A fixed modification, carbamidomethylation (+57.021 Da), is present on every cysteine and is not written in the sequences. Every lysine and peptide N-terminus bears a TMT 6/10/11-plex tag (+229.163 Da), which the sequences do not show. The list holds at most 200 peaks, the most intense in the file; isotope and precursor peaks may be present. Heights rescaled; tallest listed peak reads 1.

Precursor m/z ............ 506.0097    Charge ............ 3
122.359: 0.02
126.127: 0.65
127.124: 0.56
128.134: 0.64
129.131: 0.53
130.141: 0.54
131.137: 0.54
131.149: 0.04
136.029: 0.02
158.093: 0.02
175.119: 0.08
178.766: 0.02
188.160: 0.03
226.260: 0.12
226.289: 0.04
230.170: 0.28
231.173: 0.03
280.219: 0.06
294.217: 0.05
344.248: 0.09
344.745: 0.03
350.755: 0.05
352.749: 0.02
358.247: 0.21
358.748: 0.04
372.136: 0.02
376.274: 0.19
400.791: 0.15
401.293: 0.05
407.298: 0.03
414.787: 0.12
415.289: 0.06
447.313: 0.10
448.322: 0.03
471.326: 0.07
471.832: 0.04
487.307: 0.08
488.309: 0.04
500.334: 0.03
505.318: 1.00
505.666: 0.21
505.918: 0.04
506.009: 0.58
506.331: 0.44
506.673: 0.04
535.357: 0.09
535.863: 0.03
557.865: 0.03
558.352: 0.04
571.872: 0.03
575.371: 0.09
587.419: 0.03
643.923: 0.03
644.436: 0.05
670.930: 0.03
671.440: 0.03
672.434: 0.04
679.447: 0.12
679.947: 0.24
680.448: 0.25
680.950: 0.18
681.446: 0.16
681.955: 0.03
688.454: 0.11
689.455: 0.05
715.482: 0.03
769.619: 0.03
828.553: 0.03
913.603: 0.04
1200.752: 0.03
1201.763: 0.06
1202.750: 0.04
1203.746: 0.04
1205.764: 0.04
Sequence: KQILQAK, 0.50 / KQLLQAK, 0.50
Mass alone cannot separate the I and L versions.
Observed mass: 1515.007 Da
Fragment ions under the best match: reporter = 126.127, reporter = 128.134, prec+++ = 506.009, reporter = 127.124, reporter = 130.141, reporter = 131.137, reporter = 129.131, cleaved tag = 230.170, b2++ = 358.247, y1 = 376.274, b3++ = 414.787, y4 = 688.454, y2 = 447.313, y3 = 575.371, b5++ = 535.357, b4++ = 471.326, b3++ 13C = 415.289, y4 13C = 689.455, b1++ = 294.217, b2++ 13C = 358.748, b4++ 13C = 471.832, y3-NH3 = 558.352, reporter = 131.149, b2 = 715.482, b5++ 13C = 535.863, b1 = 587.419, b3 = 828.553, prec-NH3+++ = 500.334, cleaved tag 13C = 231.173

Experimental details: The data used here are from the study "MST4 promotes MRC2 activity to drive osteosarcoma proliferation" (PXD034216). The sample under study is from Homo sapiens. The sample: strain: SaOS-2; material: osteosarcoma cells; tmt mix: MST4 overexpression and empty vector control, three replicates each. Digestion enzyme: trypsin. Run on Orbitrap Fusion, fragmented with HCD.